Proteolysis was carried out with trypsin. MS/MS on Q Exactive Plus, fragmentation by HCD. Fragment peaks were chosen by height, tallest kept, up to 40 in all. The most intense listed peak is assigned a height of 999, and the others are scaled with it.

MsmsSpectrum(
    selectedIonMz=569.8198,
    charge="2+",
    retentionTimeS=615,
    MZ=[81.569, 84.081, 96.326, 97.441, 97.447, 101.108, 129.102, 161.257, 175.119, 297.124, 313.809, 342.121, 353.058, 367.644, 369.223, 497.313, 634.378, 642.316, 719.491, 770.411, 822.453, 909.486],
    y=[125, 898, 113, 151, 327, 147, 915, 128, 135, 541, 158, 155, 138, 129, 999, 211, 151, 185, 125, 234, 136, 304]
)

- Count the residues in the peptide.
  A total of 10 residues.

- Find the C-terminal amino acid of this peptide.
  Arginine, i.e. R.

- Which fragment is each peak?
  369.223 y3
84.081 imm. K-17
909.486 y8
770.411 b7
497.313 y4
642.316 b6
634.378 y5
101.108 a1
822.453 y7
175.119 y1

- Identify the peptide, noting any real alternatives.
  {"KTSTSHKPPR": "confident, 99%"}